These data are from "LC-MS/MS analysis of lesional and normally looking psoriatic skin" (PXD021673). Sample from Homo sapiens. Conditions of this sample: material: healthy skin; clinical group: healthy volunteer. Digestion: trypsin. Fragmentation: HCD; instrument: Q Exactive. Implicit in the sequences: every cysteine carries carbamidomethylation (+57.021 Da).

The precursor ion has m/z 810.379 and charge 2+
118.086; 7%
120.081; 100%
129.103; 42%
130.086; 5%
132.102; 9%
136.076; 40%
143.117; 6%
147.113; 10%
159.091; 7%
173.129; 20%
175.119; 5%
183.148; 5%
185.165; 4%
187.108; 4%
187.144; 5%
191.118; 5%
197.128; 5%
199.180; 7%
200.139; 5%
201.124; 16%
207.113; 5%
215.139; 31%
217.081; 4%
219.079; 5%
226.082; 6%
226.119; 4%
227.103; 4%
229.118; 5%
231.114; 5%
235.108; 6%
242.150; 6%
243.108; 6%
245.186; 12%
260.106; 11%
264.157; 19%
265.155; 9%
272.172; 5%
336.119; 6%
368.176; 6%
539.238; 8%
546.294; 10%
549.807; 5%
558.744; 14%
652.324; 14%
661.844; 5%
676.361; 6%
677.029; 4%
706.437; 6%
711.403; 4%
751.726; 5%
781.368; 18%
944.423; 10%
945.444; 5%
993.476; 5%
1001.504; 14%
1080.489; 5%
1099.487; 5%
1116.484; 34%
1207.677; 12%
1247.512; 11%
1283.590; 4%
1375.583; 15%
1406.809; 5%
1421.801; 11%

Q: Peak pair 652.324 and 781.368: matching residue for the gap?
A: For a gap of 129.044, the match is glutamate (E), with residue mass 129.043.

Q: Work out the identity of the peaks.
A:
| m/z | ion |
|---|---|
| 132.102 | y1 +I |
| 245.186 | y2 +L |
| 231.114 | b2 +MV |
| 368.176 | b3 +H |
| 539.238 | b5 +NG |
| 652.324 | b6 +I |
| 781.368 | b7 +E |
| 944.423 | b8 +Y |
| 1116.484 | b10 +GD |
| 558.744 | b10²⁺ |
| 1247.512 | b11 +M |
| 1375.583 | b12 +Q |
| 336.119 | int YGD |
| 136.076 | immonium Y |

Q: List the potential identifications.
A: MVHNGIEYGDMQLI (prob. 0.99)

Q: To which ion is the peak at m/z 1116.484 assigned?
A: mz=1116.484; ion=b10; description=the first 10 residues (MVHNGIEYGD), charge 1+

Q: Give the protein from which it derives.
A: 6-phosphogluconate dehydrogenase, decarboxylating (PGD, P52209), residues 185 to 198.

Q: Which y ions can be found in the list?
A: y1 and y2.